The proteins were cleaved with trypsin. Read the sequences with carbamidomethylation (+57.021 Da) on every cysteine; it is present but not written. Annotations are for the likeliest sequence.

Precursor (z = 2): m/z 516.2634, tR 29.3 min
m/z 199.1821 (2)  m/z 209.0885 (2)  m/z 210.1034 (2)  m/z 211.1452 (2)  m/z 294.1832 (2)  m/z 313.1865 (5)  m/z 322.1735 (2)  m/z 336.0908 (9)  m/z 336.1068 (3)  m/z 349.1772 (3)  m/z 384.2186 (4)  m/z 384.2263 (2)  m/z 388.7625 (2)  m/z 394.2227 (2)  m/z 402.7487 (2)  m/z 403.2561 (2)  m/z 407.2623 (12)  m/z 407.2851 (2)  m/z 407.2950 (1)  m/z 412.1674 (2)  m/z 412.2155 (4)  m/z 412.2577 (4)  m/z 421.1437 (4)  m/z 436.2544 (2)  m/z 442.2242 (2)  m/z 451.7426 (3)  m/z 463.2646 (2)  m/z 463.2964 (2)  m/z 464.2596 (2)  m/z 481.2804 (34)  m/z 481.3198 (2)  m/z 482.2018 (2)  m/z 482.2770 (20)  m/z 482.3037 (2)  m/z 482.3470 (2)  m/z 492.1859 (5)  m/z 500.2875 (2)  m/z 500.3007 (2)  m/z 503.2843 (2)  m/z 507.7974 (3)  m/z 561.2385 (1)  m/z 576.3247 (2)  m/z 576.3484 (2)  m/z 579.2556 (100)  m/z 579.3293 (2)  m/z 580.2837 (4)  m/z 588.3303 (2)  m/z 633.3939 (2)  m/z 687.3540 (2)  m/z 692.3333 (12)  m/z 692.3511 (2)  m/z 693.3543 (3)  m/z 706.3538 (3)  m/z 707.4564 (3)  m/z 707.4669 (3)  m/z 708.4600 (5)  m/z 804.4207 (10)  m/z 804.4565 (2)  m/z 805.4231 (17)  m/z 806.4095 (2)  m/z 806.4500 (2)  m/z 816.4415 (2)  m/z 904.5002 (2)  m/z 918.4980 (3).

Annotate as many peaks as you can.
ion	m/z
y4	482.2018
y5	579.2556
y6	692.3333
y7	805.4231
y8(2+)	451.7426
y3-H3PO4	313.1865
y4-H3PO4	384.2263
y5-H3PO4	481.2804
y5-H2O	561.2385
y8-H3PO4(2+)	402.7487
b3-H2O	322.1735
int PL	211.1452

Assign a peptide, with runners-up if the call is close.
EPLIPAS(ph)PK (99%)

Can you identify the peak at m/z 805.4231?
mz=805.4231; ion=y7; description=the last 7 residues (LIPASPK), charge 1+

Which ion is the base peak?
The peak at m/z 579.2556 is assigned to y5, which represents the last 5 residues (PASPK), charge 1+.

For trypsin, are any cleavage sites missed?
None present.